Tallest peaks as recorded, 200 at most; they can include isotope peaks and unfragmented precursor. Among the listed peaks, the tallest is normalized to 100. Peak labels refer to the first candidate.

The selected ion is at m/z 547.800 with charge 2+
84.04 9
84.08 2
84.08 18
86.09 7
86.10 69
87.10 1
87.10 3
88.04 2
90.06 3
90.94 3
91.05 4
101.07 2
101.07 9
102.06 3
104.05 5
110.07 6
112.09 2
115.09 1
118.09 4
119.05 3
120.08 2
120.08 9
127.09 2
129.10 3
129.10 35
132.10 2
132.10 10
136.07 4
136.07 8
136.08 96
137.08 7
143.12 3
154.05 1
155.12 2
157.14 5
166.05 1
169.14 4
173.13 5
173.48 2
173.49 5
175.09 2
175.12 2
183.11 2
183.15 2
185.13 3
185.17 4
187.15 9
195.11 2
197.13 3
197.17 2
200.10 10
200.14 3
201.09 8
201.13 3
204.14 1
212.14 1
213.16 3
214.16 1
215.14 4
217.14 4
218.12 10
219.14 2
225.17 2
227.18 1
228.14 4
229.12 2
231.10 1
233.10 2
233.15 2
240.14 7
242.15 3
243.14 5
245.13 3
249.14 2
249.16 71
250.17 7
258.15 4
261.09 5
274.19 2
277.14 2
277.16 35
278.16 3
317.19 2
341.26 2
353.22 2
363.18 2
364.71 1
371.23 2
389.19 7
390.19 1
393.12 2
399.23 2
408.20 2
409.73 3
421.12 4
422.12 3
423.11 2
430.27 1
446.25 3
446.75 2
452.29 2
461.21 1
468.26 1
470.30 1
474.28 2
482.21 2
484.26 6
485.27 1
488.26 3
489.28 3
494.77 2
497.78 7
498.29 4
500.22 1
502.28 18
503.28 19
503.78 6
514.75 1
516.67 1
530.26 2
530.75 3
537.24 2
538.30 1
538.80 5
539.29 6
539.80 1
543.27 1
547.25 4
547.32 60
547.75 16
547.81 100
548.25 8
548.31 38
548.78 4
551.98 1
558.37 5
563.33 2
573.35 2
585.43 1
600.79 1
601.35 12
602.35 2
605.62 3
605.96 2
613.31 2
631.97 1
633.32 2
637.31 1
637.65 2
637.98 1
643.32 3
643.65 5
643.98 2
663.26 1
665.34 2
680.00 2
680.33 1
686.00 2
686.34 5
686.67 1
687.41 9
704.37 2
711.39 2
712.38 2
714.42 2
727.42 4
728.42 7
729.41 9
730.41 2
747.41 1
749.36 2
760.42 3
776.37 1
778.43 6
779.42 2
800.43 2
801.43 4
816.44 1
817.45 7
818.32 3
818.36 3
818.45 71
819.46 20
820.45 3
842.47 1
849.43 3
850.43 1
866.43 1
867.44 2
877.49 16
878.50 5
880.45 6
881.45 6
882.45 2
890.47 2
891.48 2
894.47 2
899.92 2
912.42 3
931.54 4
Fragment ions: 84.04 [immonium E-H2O], 84.08 [immonium K-NH3], 86.10 [immonium L/I], 87.10 [immonium L/I iso1], 90.06 [y1], 101.07 [immonium Q], 102.06 [immonium E], 104.05 [immonium M], 136.08 [immonium Y], 137.08 [immonium Y iso1], 185.17 [internal-IV-CO], 200.10 [y2-H2O], 200.14 [internal-VQ-CO], 201.09 [y2-NH3], 213.16 [internal-IV], 217.14 [internal-IM-CO], 218.12 [y2], 228.14 [internal-VQ], 233.10 [internal-ME-CO], 240.14 [internal-EK-H2O], 245.13 [internal-IM], 249.16 [a2], 250.17 [a2 iso1], 258.15 [internal-EK], 261.09 [internal-ME], 277.16 [b2], 278.16 [b2 iso1], 317.19 [y3], 341.26 [internal-KIV], 353.22 [internal-EKI-H2O], 371.23 [internal-EKI], 389.19 [internal-MEK], 390.19 [internal-MEK iso1], 408.20 [b3], 409.73 [y7++], 430.27 [y4], 470.30 [internal-EKIV], 494.77 [b8-NH3++], 502.28 [internal-IMEK], 503.28 [b8++], 503.78 [b8++ iso1], 537.24 [b4], 538.80 [precursor-H2O++], 539.29 [precursor-NH3++], 539.80 [precursor-NH3++ iso1], 547.81 [precursor++], 548.31 [precursor++ iso1], 558.37 [y5], 665.34 [b5], 687.41 [y6], 760.42 [b6-H2O], 778.43 [b6], 779.42 [b6 iso1], 801.43 [y7-NH3], 818.45 [y7], 819.46 [y7 iso1], 877.49 [b7], 878.50 [b7 iso1], 931.54 [y8]
Best hit: YIMEKIVQA [firm]
Formula: C50H83N11O14S
Theoretical neutral mass: 1093.5842 Da
Explained intensity: 61%
Backbone bonds with an ion: 8 of 8
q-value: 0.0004
From protein: Coiled-coil domain-containing protein 181 (CCDC181, Q5TID7)
Protein positions: 126-134
Precursor neutral mass: 1093.585 Da
Order not fixed by the main ion series: none

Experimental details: The biological source of the sample is Homo sapiens. Sample conditions: run type: fraction series; strain: SK-N-MC expressing HLA-A*02:01; material: cells; health: Ewing sarcoma; treatment: interferon gamma; dose: 100 IU/mL; time: 24 h; extract: HLA class I peptides (bb7.2 immunoprecipitation); fraction: 10. Digestion: none; peptides measured without protease treatment. Fragmentation: HCD; instrument: Orbitrap Fusion.